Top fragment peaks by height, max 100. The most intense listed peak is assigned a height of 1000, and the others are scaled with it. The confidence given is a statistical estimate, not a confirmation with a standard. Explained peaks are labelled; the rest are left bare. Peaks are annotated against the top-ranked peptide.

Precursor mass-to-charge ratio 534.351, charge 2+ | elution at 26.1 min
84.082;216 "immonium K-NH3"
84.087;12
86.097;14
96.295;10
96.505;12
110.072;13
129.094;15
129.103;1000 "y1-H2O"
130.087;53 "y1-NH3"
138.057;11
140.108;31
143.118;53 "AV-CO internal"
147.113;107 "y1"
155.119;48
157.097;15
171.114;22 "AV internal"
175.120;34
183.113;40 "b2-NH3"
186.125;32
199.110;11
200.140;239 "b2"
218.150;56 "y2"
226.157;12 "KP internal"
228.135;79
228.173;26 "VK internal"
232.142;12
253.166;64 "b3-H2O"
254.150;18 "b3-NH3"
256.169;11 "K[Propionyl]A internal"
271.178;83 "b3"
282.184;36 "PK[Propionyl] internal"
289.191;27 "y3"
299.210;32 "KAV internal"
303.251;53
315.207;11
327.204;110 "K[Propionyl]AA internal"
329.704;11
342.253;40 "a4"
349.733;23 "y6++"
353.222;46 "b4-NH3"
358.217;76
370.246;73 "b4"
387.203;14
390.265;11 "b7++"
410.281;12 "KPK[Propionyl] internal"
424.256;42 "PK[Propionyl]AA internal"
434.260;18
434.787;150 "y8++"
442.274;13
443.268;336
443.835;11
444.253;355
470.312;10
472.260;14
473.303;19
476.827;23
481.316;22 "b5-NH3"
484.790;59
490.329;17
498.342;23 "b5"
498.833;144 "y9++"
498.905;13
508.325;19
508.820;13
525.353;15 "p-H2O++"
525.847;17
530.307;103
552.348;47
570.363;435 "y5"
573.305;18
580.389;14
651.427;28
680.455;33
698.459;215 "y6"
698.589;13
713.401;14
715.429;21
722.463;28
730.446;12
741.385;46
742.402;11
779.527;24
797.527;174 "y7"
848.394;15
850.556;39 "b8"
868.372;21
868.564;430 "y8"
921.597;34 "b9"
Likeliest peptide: AKAVKPK[Propionyl]AAK (confidence 85%); anything else (confidence 15%)
Chemical formula: C49H90N14O12; Monoisotopic mass: 1066.6863 Da; Explained intensity: 68%; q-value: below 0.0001; Observed mass: 1066.687 Da; Order not shown by the fragments: P6-K7

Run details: Sampled organism(s): Homo sapiens. Proteolytic enzyme: trypsin. Mass spectrometer Q Exactive HF, fragmentation HCD.